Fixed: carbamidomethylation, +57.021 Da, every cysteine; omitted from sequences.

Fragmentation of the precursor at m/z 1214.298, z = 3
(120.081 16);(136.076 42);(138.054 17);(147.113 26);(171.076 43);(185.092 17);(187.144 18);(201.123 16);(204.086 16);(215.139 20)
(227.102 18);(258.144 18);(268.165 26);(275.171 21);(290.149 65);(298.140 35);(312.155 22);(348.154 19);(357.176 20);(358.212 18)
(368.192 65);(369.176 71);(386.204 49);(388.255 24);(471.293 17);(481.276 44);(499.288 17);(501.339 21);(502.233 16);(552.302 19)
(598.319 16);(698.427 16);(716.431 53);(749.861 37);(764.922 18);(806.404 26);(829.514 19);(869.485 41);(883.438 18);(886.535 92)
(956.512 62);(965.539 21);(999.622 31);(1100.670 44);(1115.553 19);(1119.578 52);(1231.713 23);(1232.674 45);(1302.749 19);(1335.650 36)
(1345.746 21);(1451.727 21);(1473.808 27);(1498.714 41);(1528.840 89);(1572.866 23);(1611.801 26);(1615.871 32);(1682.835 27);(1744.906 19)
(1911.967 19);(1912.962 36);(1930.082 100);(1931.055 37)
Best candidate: DIQAGLLASHVDDYLATLESPEAMTLGLSQLLQK, 0.99
Modifications: none
Molecular formula: C160H262N40O54S
Calculated mass: 3639.8706 Da
Source protein: Zinc transporter ZIP4 (Slc39a4, Q78IQ7)
Organism: Mus musculus
Measured neutral mass: 3639.872 Da
Peak annotations: y8 886.535 | y14 1528.840 | y6 716.431 | y10 1100.670 | Imm-Y 136.076 | b14 1498.714 | b14^2 749.861 | b13 1335.650 | internal PEA 298.140 | y15 1615.871 | y9 999.622 | b16 1682.835 | y1 147.113 | b15^2 806.404 | b15 1611.801 | y3 388.255 | y11 1231.713 | y2 275.171 | y4 501.339 | internal TL 215.139 | b3 357.176 | y12 1302.749 | y16 1744.906 | y7 829.514 | y2-17 258.144 | internal PE 227.102 | b17-18^2 883.438 | internal TL-28 187.144 | y14^2 764.922 | internal SP 185.092 | b6 598.319 | a2 201.123
Likely co-fragmented peptide: GLNTIPLFVQLLYSPIENIQR, charge 2, m/z 1214.68; its peaks: b4 386.204 | b5 499.288 | y7 869.485 | y8 956.512 | y9 1119.578 | y11 1345.746 | y12 1473.808 | y13 1572.866 | y16 1930.082

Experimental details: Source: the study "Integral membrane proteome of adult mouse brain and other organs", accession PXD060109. Origin (species): Mus musculus. Recorded for this sample: genotype: wild type; material: lung; extract: integral membrane fraction (carbonate-extracted); time: adult. The peptides come from proteins digested with trypsin.